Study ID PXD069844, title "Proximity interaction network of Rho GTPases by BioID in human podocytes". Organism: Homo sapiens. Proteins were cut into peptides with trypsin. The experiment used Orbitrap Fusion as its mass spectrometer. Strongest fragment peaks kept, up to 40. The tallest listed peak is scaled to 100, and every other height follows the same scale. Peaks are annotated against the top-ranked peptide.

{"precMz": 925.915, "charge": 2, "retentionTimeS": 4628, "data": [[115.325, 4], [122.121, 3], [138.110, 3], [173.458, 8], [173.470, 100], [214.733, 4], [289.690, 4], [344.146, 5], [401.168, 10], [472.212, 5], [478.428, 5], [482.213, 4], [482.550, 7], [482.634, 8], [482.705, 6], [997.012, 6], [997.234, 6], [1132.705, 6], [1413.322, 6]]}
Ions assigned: 344.15 [b3], 401.17 [b4], 472.21 [b5]
Likeliest peptide: (+27.99)-SLDGASVNENHEIYM(+15.99)K
Certainty: very weak, 35%
Close rivals: none close